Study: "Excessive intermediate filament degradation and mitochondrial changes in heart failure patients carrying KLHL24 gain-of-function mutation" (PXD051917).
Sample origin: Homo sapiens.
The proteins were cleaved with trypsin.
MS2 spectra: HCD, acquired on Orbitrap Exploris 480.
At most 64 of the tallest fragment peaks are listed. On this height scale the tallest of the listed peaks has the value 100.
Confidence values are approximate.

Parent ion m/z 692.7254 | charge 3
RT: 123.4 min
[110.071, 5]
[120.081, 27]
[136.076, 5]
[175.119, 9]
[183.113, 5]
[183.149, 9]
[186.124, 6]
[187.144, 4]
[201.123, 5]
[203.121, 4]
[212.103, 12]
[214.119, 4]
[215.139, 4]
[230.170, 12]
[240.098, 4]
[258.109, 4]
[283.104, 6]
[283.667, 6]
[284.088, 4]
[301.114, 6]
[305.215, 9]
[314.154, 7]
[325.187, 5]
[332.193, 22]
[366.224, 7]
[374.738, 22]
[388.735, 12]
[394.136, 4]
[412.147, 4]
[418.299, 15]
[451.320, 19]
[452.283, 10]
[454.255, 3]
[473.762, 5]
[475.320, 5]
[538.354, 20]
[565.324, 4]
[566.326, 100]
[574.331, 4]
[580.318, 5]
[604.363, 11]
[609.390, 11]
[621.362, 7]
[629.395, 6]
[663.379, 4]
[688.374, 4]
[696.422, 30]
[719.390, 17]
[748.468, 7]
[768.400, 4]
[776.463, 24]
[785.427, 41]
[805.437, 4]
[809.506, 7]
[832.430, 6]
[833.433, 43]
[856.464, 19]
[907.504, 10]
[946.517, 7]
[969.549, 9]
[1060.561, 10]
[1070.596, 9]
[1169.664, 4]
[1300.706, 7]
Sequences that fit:
- [+304.2071]-FNPIMVTLAPNIQTGR: very strong, 99%
Modified residues: a TMTpro tag on the N-terminus
Calculated monoisotopic mass: 2075.1522 Da
Error: +1.0 ppm
Backbone bonds with an ion: 12 of 15
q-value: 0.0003
Protein match: TGF-beta-activated kinase 1 and MAP3K7-binding protein 2 (TAB2, Q9NYJ8)
Residues: 174-189
Measured neutral mass: 2075.154 Da
Identified fragments:
[110.071, 5] unknown
[120.081, 27] Imm-F
[136.076, 5] unknown
[175.119, 9] y1
[183.113, 5] unknown
[183.149, 9] unknown
[186.124, 6] unknown
[187.144, 4] unknown
[201.123, 5] unknown
[203.121, 4] unknown
[212.103, 12] unknown
[214.119, 4] unknown
[215.139, 4] unknown
[230.170, 12] unknown
[240.098, 4] unknown
[258.109, 4] unknown
[283.104, 6] unknown
[283.667, 6] unknown
[284.088, 4] unknown
[301.114, 6] unknown
[305.215, 9] cleaved tag
[314.154, 7] unknown
[325.187, 5] internal NPI
[332.193, 22] unknown
[366.224, 7] unknown
[374.738, 22] unknown
[388.735, 12] unknown
[394.136, 4] unknown
[412.147, 4] unknown
[418.299, 15] unknown
[451.320, 19] unknown
[452.283, 10] b1
[454.255, 3] unknown
[473.762, 5] unknown
[475.320, 5] unknown
[538.354, 20] unknown
[565.324, 4] unknown
[566.326, 100] b2
[574.331, 4] y5
[580.318, 5] unknown
[604.363, 11] unknown
[609.390, 11] unknown
[621.362, 7] unknown
[629.395, 6] unknown
[663.379, 4] b3
[688.374, 4] y6
[696.422, 30] unknown
[719.390, 17] unknown
[748.468, 7] a4
[768.400, 4] y7-17
[776.463, 24] b4
[785.427, 41] y7
[805.437, 4] unknown
[809.506, 7] unknown
[832.430, 6] unknown
[833.433, 43] unknown
[856.464, 19] y8
[907.504, 10] b5
[946.517, 7] unknown
[969.549, 9] y9
[1060.561, 10] unknown
[1070.596, 9] y10
[1169.664, 4] y11
[1300.706, 7] y12
Another precursor seems to contribute: [+304.2071]-LGEDNINVVEGNEQFISASK[+304.2071] [z=4] - y1 = 451.320, b2 = 475.320, y2 = 538.354, b3 = 604.363, y3 = 609.390, y4 = 696.422, b4 = 719.390, y5 = 809.506, b5 = 833.433, b6 = 946.517, b7 = 1060.561